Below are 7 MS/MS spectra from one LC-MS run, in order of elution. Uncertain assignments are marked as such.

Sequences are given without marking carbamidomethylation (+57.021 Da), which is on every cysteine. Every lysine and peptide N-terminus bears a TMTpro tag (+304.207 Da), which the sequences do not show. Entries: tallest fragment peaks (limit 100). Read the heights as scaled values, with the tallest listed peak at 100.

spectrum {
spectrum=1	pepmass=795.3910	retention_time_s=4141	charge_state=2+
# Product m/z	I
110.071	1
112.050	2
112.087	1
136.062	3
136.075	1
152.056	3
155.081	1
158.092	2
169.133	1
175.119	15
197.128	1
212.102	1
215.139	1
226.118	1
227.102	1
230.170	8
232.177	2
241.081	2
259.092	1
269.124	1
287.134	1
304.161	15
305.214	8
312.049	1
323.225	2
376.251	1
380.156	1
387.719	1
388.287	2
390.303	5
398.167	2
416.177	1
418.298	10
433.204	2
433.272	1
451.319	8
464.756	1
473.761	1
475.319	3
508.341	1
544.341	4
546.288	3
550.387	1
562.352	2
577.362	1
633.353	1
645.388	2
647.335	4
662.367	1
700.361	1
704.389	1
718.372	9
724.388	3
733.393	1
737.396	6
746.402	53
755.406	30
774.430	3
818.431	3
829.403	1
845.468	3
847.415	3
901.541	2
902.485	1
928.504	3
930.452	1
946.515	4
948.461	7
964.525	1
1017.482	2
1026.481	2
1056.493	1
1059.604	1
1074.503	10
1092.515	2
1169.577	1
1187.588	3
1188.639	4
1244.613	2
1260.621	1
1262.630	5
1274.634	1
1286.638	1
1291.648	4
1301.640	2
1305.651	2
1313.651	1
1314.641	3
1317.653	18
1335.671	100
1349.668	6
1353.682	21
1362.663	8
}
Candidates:
1. LGS(+79.97)TEATIEER [0.70]
2. LGST(+79.97)EATIEER [0.30]
The doubt is over which residue is modified.
Taxon: Mus musculus
Fragment matches under the best match: 175.119 y1 +R; 304.161 y2 +E; 433.204 y3 +E; 546.288 y4 +I; 647.335 y5 +T; 718.372 y6 +A; 847.415 y7 +E; 948.461 y8 +T; 418.298 b1 +L; 475.319 b2 +G; 158.092 y1-NH3; 287.134 y2-NH3; 416.177 y3-NH3; 700.361 y6-H2O; 829.403 y7-H2O; 930.452 y8-H2O; 1017.482 y9-H3PO4; 1074.503 y10-H3PO4; 544.341 b3-H3PO4; 645.388 b4-H3PO4; 774.430 b5-H3PO4; 845.468 b6-H3PO4; 946.515 b7-H3PO4; 1026.481 b7-H2O; 1059.604 b8-H3PO4; 1188.639 b9-H3PO4; 390.303 a1; 746.402 prec-H3PO4++; 112.087 immonium R-NH3; 305.214 whole tag

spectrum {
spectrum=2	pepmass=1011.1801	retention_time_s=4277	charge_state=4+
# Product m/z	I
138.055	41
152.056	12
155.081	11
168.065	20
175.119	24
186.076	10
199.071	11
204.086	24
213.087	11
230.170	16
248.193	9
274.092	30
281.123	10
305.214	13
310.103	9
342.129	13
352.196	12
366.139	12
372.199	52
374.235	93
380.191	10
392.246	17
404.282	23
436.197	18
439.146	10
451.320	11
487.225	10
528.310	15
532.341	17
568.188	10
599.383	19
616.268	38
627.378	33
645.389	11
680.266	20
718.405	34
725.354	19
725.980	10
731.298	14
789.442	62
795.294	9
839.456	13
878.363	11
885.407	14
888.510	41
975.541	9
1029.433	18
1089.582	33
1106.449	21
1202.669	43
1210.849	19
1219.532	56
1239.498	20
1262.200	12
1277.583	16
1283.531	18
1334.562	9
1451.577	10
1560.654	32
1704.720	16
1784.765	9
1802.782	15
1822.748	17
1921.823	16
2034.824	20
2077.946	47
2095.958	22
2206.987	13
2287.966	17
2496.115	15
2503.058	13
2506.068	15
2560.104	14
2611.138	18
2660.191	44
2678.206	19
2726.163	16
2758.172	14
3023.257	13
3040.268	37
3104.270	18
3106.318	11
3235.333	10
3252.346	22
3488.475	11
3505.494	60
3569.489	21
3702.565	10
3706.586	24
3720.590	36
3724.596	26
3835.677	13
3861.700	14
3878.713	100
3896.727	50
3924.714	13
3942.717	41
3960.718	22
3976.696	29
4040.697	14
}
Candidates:
1. S(+79.97)PGVPDAEDDDERRHDELPEDINNFDEDM(+15.99)NR [0.90]
Share of listed intensity explained: 26%; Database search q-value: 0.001; Taxon: Mus musculus
Fragment matches: 175.119 y1 +R; 436.197 y3 +M(+15.99)N; 680.266 y5 +ED; 795.294 y6 +D; 1283.531 y10; 2560.104 y20; 1106.449 y27+++; 725.354 b4; 725.980 b16+++; 372.199 y3-CH4SO; 487.225 y4-CH4SO; 616.268 y5-CH4SO; 731.298 y6-CH4SO; 878.363 y7-CH4SO; 1219.532 y10-CH4SO; 1334.562 y11-CH4SO; 1560.654 y13-CH4SO; 1802.782 y15-CH4SO; 2496.115 y20-CH4SO; 2611.138 y21-CH4SO; 2726.163 y22-CH4SO; 528.310 b3-H3PO4; 627.378 b4-H3PO4; 839.456 b6-H3PO4; 2077.946 b16-H3PO4; 2206.987 b17-H3PO4; 305.214 whole tag

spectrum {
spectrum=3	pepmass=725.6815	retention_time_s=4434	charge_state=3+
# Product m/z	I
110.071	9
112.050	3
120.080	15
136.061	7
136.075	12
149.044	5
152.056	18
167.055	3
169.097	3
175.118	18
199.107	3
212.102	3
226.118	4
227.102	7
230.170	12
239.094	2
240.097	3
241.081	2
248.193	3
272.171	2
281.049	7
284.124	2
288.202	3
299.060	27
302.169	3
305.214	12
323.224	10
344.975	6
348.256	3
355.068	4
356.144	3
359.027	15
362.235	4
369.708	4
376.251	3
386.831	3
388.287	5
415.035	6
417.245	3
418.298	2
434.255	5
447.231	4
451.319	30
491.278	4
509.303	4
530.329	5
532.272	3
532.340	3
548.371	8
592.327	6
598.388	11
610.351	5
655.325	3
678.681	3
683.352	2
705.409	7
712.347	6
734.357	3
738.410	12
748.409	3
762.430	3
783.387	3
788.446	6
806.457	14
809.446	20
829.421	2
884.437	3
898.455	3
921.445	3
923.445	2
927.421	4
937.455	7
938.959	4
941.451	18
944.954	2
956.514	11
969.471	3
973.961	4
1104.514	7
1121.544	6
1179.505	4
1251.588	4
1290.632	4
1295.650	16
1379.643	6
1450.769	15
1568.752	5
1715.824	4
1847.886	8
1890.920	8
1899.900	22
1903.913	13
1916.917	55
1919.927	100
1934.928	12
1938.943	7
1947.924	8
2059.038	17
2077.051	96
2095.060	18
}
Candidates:
1. GFTAGAFYGTAGS(+79.97)RGQSR [0.70]
2. GFTAGAFYGT(+79.97)AGSRGQSR [0.15]
3. other [0.15]
The doubt is over which residue is modified.
Taxon: Mus musculus
Fragment matches under the best match: 175.118 y1 +R; 447.231 y4 +GQS; 302.169 y5++ +R; 362.235 b1 +G; 509.303 b2 +F; 610.351 b3 +T; 738.410 b5 +AG; 809.446 b6 +A; 956.514 b7 +F; 1121.544 y11-H3PO4; 734.357 y15-H3PO4++; 1568.752 y16-H3PO4; 1715.824 y17-H3PO4; 120.080 immonium F; 136.075 immonium Y; 305.214 whole tag

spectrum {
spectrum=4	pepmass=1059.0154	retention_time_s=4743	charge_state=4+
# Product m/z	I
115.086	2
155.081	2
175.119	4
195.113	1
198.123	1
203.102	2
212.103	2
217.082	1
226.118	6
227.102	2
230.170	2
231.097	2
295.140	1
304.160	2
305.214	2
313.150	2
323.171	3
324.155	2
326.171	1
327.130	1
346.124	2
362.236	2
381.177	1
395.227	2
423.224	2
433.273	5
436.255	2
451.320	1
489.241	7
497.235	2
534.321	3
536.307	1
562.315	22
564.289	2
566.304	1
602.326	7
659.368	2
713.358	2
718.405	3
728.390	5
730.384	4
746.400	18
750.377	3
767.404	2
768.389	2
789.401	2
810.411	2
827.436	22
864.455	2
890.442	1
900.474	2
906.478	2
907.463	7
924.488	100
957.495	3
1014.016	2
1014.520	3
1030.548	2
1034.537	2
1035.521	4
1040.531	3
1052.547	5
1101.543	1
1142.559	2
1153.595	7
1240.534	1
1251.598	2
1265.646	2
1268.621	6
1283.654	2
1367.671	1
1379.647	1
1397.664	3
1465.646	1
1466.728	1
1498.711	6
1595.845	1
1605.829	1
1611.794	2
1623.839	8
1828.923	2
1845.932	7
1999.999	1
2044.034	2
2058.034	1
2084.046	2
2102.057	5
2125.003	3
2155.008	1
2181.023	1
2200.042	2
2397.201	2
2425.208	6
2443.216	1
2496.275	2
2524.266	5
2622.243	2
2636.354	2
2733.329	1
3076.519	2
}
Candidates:
1. GAEPSPGGTPQPSRPGS(+79.97)PTGPPEVITEDTQPPQLGQER [0.85]
2. GAEPSPGGTPQPSRPGSPT(+79.97)GPPEVITEDTQPPQLGQER [0.05]
The doubt is over which residue is modified.
Share of listed intensity explained: 84%; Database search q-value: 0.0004; Taxon: Mus musculus
Fragment matches under the best match: 175.119 y1 +R; 304.160 y2 +E; 489.241 y4 +GQ; 602.326 y5 +L; 730.384 y6 +Q; 827.436 y7 +P; 924.488 y8 +P; 1052.547 y9 +Q; 1153.595 y10 +T; 1268.621 y11 +D; 1397.664 y12 +E; 1498.711 y13 +T; 1611.794 y14 +I; 362.236 b1 +G; 433.273 b2 +A; 562.315 b3 +E; 659.368 b4 +P; 746.400 b5 +S; 900.474 b7 +PG; 957.495 b8 +G; 1283.654 b11 +TPQ; 1623.839 b14 +PSR; 2200.042 b20; 2622.243 b24; 713.358 y6-NH3; 810.411 y7-NH3; 906.478 y8-H2O; 907.463 y8-NH3; 1035.521 y9-NH3; 1251.598 y11-NH3; 1379.647 y12-H2O; 728.390 b5-H2O; 1040.531 b9-H2O; 1265.646 b11-H2O; 1605.829 b14-H2O; 2125.003 b19-H2O; 2102.057 b20-H3PO4; 2425.208 b23-H3PO4; 2524.266 b24-H3PO4; 534.321 a3; 718.405 a5; 1595.845 a14; 155.081 int PG; 195.113 int PP; 198.123 int PQ-CO; 203.102 int TE-CO; 212.103 int PGG; 217.082 int DT; 226.118 int PQ; 227.102 int EP; 231.097 int TE; 295.140 int QPS-H2O; 313.150 int QPS; 323.171 int PQP; 324.155 int PPE; 326.171 int PEV; 346.124 int TED; 381.177 int GPPE; 423.224 int PPEV; 436.255 int PPQL; 497.235 int PSPGGT; 536.307 int PPEVI; 566.304 int PQPSR; 305.214 whole tag

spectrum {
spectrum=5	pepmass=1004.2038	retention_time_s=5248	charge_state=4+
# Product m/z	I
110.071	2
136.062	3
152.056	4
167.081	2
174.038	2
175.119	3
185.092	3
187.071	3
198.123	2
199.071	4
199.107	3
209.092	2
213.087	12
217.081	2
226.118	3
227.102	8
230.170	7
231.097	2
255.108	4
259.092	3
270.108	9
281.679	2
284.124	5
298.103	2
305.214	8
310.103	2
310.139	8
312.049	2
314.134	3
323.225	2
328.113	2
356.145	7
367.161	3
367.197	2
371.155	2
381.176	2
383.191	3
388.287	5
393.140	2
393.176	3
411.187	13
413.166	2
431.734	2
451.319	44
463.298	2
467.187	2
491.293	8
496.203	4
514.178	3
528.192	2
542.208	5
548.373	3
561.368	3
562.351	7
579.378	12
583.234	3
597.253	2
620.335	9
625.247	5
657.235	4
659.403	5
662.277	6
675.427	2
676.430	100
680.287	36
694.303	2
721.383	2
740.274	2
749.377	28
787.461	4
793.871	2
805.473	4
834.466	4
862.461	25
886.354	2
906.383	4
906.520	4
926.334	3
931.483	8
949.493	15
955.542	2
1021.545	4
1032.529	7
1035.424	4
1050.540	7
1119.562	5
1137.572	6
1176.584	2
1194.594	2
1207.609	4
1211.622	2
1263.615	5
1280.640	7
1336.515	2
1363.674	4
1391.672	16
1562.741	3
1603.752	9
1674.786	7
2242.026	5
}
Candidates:
1. WEELSTSGS(+79.97)QPDAPPDTPGDPEEGEDTEPQK [0.98]
Share of listed intensity explained: 78%; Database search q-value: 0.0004; Taxon: Mus musculus
Fragment matches: 451.319 y1 +K; 579.378 y2 +Q; 676.430 y3 +P; 805.473 y4 +E; 906.520 y5 +T; 1021.545 y6 +D; 1207.609 y8 +GE; 1562.741 y11 +PEE; 2242.026 y18; 491.293 b1 +W; 620.335 b2 +E; 749.377 b3 +E; 862.461 b4 +L; 949.493 b5 +S; 1050.540 b6 +T; 1137.572 b7 +S; 1194.594 b8 +G; 561.368 y2-H2O; 562.351 y2-NH3; 281.679 y2-NH3++; 659.403 y3-NH3; 787.461 y4-H2O; 931.483 b5-H2O; 1032.529 b6-H2O; 1119.562 b7-H2O; 1176.584 b8-H2O; 1263.615 b9-H3PO4; 1391.672 b10-H3PO4; 1603.752 b12-H3PO4; 1674.786 b13-H3PO4; 463.298 a1; 721.383 a3; 834.466 a4; 185.092 int PD-CO; 187.071 int DA; 198.123 int QP-CO; 199.071 int DT-H2O; 199.107 int TP; 209.092 int PE-H2O; 213.087 int PD; 217.081 int DT; 226.118 int QP; 227.102 int PE; 231.097 int TE; 259.092 int EE; 270.108 int PGD; 284.124 int PDA; 310.139 int PPD; 314.134 int PDT; 356.145 int PEE; 367.161 int PGDP; 371.155 int DTPG; 381.176 int PDAP; 411.187 int PPDT; 413.166 int PEEG; 496.203 int PGDPE; 542.208 int PEEGE; 583.234 int PDTPGD; 625.247 int PGDPEE; 657.235 int PEEGED; 305.214 whole tag

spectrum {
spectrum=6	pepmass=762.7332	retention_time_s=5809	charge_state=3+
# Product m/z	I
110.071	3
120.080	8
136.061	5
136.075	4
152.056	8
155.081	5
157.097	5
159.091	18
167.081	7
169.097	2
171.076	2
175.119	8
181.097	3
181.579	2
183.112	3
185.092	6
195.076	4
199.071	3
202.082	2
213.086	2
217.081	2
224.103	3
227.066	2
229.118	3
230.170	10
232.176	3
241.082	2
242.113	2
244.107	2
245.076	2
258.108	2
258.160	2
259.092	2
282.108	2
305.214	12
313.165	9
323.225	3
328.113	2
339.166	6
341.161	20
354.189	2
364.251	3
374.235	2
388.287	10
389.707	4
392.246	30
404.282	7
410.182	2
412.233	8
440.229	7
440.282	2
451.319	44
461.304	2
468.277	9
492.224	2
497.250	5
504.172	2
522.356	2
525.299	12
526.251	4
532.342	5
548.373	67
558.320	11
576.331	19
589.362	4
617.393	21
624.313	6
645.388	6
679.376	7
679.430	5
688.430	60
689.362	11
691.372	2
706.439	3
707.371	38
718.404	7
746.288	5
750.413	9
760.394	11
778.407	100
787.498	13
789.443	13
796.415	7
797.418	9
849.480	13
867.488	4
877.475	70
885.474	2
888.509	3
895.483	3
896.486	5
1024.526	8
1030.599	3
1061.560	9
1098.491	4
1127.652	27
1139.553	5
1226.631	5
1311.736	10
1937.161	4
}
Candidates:
1. SPSMAVPSPGWVAS(+79.97)PK [0.99]
Share of listed intensity explained: 70%; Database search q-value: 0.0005; Taxon: Mus musculus
Fragment matches: 451.319 y1 +K; 548.373 y2 +P; 885.474 y5 +VAS(+79.97); 392.246 b1 +S; 576.331 b3 +PS; 707.371 b4 +M; 778.407 b5 +A; 877.475 b6 +V; 1061.560 b8 +PS; 617.393 y3-H3PO4; 688.430 y4-H3PO4; 787.498 y5-H3PO4; 1030.599 y7-H3PO4; 1127.652 y8-H3PO4; 1311.736 y10-H3PO4; 558.320 b3-H2O; 689.362 b4-H2O; 760.394 b5-H2O; 364.251 a1; 461.304 a2; 679.376 a4; 750.413 a5; 849.480 a6; 155.081 int PG; 157.097 int PS-CO; 167.081 int PS-H2O; 185.092 int PS; 224.103 int SPG-H2O; 242.113 int SPG; 244.107 int GW; 339.166 int PSPG; 341.161 int PGW; 440.229 int PGWV; 624.313 int PSPGWV; 159.091 immonium W; 305.214 whole tag

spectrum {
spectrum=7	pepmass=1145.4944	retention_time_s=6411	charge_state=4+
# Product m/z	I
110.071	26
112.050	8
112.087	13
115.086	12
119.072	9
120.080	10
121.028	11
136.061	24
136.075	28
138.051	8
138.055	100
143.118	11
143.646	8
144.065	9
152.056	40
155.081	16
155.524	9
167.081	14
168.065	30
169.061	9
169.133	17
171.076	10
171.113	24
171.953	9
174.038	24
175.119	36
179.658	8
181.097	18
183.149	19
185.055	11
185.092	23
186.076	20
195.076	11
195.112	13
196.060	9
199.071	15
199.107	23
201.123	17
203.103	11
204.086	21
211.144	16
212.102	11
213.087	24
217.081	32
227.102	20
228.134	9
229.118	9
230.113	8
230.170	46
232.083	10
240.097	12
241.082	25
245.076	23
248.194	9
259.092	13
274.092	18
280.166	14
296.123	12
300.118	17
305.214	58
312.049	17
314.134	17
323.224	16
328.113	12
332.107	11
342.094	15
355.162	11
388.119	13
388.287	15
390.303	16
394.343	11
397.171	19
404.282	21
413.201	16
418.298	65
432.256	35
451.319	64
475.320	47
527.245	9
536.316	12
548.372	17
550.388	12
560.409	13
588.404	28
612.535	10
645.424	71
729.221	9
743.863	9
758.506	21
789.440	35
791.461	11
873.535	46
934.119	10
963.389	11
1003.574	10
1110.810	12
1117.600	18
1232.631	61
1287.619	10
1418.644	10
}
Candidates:
1. LGLGIDEDDPTVDDTSAAVTEEM(+15.99)PPLEGDDDTS(+79.97)RMEEVD [0.30]
2. LGLGIDEDDPTVDDTSAAVTEEM(+15.99)PPLEGDDDT(+79.97)SRMEEVD [0.15]
3. other [0.55]
The doubt is over which residue is modified.
Fragment matches under the best match: 418.298 b1 +L; 475.320 b2 +G; 588.404 b3 +L; 645.424 b4 +G; 758.506 b5 +I; 873.535 b6 +D; 1117.600 b8 +ED; 1232.631 b9 +D; 390.303 a1; 560.409 a3; 112.087 immonium R-NH3; 305.214 whole tag

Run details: The sample was sourced from Mus musculus. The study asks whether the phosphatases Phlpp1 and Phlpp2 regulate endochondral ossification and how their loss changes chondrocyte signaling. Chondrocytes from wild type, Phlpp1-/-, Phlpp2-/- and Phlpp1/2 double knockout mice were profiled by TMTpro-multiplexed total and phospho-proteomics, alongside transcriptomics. Conditions of this sample: material: chondrocytes; extract: phosphopeptide enriched (Fe-NTA); fraction: 07. The digesting enzyme was trypsin. Instrument for these spectra: Orbitrap Fusion Lumos.